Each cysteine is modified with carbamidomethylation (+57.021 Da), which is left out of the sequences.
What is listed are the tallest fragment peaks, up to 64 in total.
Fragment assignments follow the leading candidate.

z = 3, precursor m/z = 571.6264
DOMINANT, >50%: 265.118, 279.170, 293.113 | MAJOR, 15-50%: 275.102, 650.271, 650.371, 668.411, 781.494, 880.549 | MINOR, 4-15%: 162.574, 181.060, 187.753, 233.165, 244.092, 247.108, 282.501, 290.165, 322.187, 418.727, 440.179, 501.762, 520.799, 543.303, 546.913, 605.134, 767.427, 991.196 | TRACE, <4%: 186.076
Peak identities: 668.411 = y6+, 781.494 = y7+, 880.549 = y8+, 244.092 = b2+, 520.799 = y9++
Assignment: DQQDSVCVLALHLSK, high, 90%
Mods: only the fixed ones
Chemical formula: C72H121N21O25S
Protein match: Nucleoporin NUP188 (nup188, A0A6P6M4F0)
Protein positions: 1275-1289

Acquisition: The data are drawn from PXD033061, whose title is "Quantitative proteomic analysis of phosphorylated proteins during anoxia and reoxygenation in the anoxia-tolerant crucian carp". Sample species: Carassius carassius. Sample conditions: material: brain; extract: phosphopeptides (TiO2 enrichment). Digestion: trypsin. The instrument used was Q Exactive.